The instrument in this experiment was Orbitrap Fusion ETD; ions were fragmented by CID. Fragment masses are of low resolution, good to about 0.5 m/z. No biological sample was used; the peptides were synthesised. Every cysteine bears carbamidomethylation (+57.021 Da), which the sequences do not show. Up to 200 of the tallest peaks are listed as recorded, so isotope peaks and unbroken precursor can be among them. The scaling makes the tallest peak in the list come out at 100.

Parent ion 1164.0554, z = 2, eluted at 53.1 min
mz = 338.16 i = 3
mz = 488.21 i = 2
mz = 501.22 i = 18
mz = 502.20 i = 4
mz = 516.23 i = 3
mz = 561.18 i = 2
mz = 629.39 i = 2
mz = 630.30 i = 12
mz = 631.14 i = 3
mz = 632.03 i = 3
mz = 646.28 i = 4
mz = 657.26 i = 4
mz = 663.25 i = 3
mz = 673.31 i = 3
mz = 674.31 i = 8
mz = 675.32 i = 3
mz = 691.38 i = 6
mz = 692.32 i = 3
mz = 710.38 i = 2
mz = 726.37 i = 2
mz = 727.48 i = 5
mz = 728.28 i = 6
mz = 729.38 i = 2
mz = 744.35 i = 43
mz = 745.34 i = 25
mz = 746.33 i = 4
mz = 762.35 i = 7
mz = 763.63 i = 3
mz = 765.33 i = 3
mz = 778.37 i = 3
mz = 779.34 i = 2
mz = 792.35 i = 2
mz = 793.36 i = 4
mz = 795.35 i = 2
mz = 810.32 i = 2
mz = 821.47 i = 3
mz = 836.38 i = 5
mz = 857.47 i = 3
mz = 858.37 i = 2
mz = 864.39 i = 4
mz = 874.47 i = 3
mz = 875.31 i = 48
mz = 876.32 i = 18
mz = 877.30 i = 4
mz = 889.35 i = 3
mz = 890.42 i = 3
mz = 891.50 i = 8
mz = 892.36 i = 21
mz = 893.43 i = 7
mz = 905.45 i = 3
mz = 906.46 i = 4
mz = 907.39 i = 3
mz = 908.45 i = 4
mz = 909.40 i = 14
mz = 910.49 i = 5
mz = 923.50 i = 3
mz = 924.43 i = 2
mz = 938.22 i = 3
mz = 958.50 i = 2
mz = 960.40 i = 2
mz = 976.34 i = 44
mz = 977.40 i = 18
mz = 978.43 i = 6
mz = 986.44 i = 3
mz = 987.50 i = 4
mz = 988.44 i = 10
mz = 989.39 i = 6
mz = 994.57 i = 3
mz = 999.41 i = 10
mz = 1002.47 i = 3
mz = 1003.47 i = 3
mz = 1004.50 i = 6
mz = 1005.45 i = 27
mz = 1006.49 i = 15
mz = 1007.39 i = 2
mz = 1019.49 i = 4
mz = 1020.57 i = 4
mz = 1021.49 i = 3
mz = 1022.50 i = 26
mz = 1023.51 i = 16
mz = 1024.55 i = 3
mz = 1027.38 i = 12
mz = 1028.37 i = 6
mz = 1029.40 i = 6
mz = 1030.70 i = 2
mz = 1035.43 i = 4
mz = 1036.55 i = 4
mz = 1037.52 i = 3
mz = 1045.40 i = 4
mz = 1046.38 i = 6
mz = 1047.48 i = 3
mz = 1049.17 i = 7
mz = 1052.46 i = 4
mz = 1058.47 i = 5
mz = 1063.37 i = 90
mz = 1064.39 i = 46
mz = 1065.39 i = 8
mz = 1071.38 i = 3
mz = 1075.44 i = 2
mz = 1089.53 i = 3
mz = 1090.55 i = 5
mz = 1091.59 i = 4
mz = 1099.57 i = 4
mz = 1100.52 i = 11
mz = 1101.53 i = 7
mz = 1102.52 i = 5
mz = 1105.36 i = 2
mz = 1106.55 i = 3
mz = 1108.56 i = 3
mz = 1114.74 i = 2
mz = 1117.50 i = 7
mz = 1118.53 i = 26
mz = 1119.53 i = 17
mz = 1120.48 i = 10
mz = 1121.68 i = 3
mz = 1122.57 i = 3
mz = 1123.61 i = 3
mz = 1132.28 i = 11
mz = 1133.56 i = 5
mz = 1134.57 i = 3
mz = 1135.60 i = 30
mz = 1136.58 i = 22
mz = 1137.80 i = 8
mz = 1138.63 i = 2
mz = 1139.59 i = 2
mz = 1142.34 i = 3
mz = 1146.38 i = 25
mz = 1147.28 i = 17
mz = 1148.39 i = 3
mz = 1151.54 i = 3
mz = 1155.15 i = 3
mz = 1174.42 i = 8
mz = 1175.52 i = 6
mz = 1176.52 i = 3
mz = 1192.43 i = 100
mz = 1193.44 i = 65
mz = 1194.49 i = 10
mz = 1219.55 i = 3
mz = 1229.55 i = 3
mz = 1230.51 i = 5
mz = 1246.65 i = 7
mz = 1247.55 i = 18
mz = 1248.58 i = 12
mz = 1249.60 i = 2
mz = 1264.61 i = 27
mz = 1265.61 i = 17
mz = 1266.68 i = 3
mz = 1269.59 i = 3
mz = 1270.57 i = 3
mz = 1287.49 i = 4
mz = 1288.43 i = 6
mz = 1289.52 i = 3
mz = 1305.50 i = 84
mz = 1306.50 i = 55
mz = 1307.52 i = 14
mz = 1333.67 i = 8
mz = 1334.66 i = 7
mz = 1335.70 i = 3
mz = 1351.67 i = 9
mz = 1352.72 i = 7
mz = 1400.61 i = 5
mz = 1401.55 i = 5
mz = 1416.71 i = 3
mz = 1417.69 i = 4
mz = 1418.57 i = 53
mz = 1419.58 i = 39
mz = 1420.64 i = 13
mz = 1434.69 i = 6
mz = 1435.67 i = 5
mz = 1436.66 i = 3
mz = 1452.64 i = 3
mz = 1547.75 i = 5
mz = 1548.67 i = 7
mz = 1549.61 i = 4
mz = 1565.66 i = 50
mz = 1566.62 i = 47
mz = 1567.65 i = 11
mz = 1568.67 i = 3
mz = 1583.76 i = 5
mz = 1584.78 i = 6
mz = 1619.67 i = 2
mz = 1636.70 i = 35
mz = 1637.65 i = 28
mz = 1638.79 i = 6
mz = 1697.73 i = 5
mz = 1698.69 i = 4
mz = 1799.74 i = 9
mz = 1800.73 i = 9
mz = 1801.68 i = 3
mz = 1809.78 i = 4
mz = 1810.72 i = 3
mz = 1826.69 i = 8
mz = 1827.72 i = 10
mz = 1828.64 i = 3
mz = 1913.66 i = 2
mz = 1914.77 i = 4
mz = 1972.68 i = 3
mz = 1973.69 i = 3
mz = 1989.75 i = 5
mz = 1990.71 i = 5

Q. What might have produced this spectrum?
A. VLNSNYAFLLESTMNEYYR, probability 99%

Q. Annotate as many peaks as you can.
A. y(2) at 338.16, y(3) at 501.22, y(4) at 630.30, y(6) at 875.31, y(7) at 976.34, y(8) at 1063.37, y(9) at 1192.43, y(10) at 1305.50, y(11) at 1418.57, y(12) at 1565.66, y(13) at 1636.70, y(14) at 1799.74, b(6) at 691.38, b(7) at 762.35, b(8) at 909.40, b(9) at 1022.50, b(10) at 1135.60, b(11) at 1264.61, b(12) at 1351.67, b(13) at 1452.64, b(14) at 1583.76, b(15) at 1697.73, y(8)-H2O at 1045.40, y(8)-NH3 at 1046.38, y(9)-H2O at 1174.42, y(10)-H2O at 1287.49, y(11)-H2O at 1400.61, y(12)-H2O at 1547.75, y(12)-NH3 at 1548.67, y(13)-NH3 at 1619.67, b(6)-H2O at 673.31, b(6)-NH3 at 674.31, b(8)-NH3 at 892.36, b(9)-H2O at 1004.50, b(9)-NH3 at 1005.45, b(10)-H2O at 1117.50, b(10)-NH3 at 1118.53, b(11)-H2O at 1246.65, b(11)-NH3 at 1247.55, b(12)-H2O at 1333.67, b(13)-H2O at 1434.69, b(16)-NH3 at 1809.78, a(6) at 663.25, y(5) or b(7)-H2O at 744.35, y(14)-H2O++ or b(8)-H2O at 891.50, y(3) 13C at 502.20, y(4) 13C at 631.14, b(6)-NH3 13C at 675.32, b(6) 13C at 692.32, y(6) 13C at 876.32, b(8)-NH3 13C at 893.43, b(8) 13C at 910.49, y(7) 13C at 977.40, b(9)-NH3 13C at 1006.49, b(9) 13C at 1023.51, y(8)-NH3 13C at 1047.48, y(8) 13C at 1064.39, b(10)-NH3 13C at 1119.53, b(10) 13C at 1136.58, y(9)-H2O 13C at 1175.52, y(9) 13C at 1193.44, b(11)-NH3 13C at 1248.58, b(11) 13C at 1265.61, y(10) 13C at 1306.50, b(12) 13C at 1352.72, y(11) 13C at 1419.58, y(12)-NH3 13C at 1549.61, y(12) 13C at 1566.62, b(14) 13C at 1584.78, y(13) 13C at 1637.65, b(15) 13C at 1698.69, y(14) 13C at 1800.73, b(16)-NH3 13C at 1810.72

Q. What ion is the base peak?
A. For m/z 1192.43, the assignment is y(9): the last 9 residues (ESTMNEYYR), charge 1+.

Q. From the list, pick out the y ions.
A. y2, y3, y4, y6, y7, y8, y9, y10, y11, y12, y13 and y14.

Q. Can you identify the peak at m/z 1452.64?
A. The ion observed at m/z 1452.64 is b(13). It represents the first 13 residues (VLNSNYAFLLEST), charge 1+.

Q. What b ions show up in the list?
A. b6, b7, b8, b9, b10, b11, b12, b13, b14 and b15.